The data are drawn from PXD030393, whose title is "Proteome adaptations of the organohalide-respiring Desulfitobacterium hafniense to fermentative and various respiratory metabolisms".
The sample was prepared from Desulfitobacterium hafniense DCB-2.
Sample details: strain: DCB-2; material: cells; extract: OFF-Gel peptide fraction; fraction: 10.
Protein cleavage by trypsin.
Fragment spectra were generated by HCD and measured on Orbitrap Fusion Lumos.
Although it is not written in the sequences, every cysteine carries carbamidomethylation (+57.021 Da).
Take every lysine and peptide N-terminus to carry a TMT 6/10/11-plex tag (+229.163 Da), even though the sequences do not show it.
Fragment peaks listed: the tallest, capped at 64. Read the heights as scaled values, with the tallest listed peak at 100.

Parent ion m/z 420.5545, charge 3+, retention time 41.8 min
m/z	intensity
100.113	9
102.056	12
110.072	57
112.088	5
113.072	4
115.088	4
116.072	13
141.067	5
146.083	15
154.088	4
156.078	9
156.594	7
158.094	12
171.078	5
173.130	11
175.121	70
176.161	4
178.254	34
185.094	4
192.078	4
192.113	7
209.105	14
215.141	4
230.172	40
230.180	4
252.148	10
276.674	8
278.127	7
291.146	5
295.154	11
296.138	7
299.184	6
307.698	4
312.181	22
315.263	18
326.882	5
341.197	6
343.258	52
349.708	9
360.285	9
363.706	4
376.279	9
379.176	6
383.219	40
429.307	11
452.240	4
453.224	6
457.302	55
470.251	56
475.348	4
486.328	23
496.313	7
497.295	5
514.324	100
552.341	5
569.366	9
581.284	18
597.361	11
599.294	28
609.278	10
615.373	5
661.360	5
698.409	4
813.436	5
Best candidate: LNGM(+15.99)ESAHR (99%)
Formula: C48[13C]4H87N16[15N]O17S | Precursor error: +10.0 ppm | Share of listed intensity explained: 75% | Backbone bonds with an ion: 8 of 8 | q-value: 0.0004 | From protein: Beta-galactosidase/beta-glucuronidase-like protein (Dhaf_4077, B8FT70) | Precursor neutral mass: 1258.642 Da | Residues whose order the peaks leave open: none
Annotation:
514.32: b3
175.12: y1
110.07: imm(H)
470.25: y4
457.30: b2
343.26: b1
230.17: whole tag
383.22: y3
599.29: y5
486.33: a3
312.18: y2
581.28: y5-H2O
315.26: a1
209.11: AH internal
158.09: y1-NH3
102.06: imm(E)
295.15: y2-NH3
429.31: a2
597.36: b4-CH4SO
496.31: b3-H2O
156.59: y2++
296.14: SAH internal
278.13: SAH-H2O internal
192.11: y3++
453.22: y4-NH3
661.36: b4
497.30: b3-NH3
291.15: y5-H2O++
813.44: b6-CH4SO
112.09: imm(R-NH3)
452.24: y4-H2O